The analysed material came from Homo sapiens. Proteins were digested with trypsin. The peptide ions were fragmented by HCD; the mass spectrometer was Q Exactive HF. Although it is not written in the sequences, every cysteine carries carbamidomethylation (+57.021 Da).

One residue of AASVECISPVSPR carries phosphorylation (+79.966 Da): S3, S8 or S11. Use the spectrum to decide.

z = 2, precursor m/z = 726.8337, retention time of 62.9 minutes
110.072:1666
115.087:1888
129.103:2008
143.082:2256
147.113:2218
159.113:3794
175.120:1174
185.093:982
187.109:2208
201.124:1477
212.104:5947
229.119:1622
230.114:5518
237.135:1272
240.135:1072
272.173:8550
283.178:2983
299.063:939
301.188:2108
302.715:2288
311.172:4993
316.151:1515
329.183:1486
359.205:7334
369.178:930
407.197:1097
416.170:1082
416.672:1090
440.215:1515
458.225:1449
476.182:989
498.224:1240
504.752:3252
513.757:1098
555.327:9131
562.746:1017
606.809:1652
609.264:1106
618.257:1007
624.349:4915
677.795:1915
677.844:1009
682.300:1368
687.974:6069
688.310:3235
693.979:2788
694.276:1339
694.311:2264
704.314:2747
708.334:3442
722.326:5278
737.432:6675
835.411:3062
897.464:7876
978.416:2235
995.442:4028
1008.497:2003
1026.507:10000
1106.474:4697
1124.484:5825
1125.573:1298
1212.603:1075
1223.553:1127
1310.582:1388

With the modification on S8 there is a fit to y3 at 359.205 and y5 at 555.327; with it on S11 there is not. Checked against b3 at 230.114, y6 at 722.326 and y9 at 1124.484: S8 fits, no fit for S3. Position of the modification: S8. Written out: AASVECIS(+79.97)PVSPR.

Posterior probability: 99%
Annotation:
ion	m/z
y9-H3PO4	1026.51
y5	555.33
y2	272.17
y8-H3PO4	897.46
y3	359.21
y7-H3PO4	737.43
b3-H2O	212.10
y9	1124.48
b3	230.11
y6	722.33
b4-H2O	311.17
y6-H3PO4	624.35
y9-H2O	1106.47
y8	995.44
int SV-CO	159.11
y7	835.41
y6-H2O	704.31
b2	143.08
y8-NH3	978.42
int SV	187.11
a4	301.19
a2	115.09
y11-H3PO4++	606.81
int VE	229.12
int SVE	316.15
b5-H2O	440.22
b4	329.18
int VE-CO	201.12
b5	458.23
y11	1310.58
y10-H3PO4	1125.57
y8++	498.22
y1	175.12
y10	1223.55
y9-H3PO4++	513.76
y11-H3PO4	1212.60
y9++	562.75
precursor-H3PO4++	677.84
b6	618.26
int SVEC	476.18
int SP	185.09